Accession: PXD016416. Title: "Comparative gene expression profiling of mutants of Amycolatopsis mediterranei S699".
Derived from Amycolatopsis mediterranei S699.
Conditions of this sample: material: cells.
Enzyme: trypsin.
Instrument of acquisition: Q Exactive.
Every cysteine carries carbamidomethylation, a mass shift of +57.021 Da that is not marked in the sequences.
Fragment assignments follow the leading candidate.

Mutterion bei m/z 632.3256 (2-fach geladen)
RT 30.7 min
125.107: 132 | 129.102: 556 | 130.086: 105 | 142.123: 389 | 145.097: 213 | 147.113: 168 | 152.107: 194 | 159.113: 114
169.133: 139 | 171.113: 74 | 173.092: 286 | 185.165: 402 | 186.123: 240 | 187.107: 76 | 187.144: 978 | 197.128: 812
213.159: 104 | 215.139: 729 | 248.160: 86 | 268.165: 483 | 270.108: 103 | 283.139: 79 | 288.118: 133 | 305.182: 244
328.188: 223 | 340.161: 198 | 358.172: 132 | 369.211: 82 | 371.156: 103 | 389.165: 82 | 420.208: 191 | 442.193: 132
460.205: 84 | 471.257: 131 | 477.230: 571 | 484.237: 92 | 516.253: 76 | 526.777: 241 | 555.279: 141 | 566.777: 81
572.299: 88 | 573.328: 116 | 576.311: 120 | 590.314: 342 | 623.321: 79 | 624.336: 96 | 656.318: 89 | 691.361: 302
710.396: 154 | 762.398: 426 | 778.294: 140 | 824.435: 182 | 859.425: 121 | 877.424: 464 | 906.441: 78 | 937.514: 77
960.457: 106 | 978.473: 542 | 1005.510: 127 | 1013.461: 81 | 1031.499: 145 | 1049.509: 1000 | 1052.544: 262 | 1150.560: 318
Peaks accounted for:
  248.160 y_2+ +KT
  305.182 y_3+ +G
  420.208 y_4+ +D
  477.230 y_5+ +G
  590.314 y_6+ +L
  691.361 y_7+ +T
  762.398 y_8+ +A
  877.424 y_9+ +D
  978.473 y_10+ +T
  1049.509 y_11+ +A
  1150.560 y_12+ +T
  215.139 b_2+ +LT
  460.205 y_5-NH3+
  572.299 y_6-H2O+
  960.457 y_10-H2O+
  1031.499 y_11-H2O+
  516.253 y_11-H2O++
  566.777 y_12-H2O++
  197.128 b_2-H2O+
  268.165 b_3-H2O+
  369.211 b_4-H2O+
  484.237 b_5-H2O+
  555.279 b_6-H2O+
  656.318 b_7-H2O+
  187.144 a_2+
  623.321 precursor-H2O++
  145.097 internal-TA-CO
  171.113 internal-LG
  173.092 internal-TA
  186.123 internal-GK
  270.108 internal-ATD-H2O
  288.118 internal-ATD
  358.172 internal-GDGK
  389.165 internal-TATD
Ranked matches:
1) LTATDATLGDGKT 99%
PTMs: none
Molecular formula: C52H90N14O22
Calculated mass: 1262.6354 Da
Precursor error: +1.0 ppm
Matched intensity: 66%
Bond coverage: 11 of 12
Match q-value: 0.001
Taxon: Amycolatopsis mediterranei
Peptide ends: one end was not made by the enzyme
Stretches of unproven order: K12-T13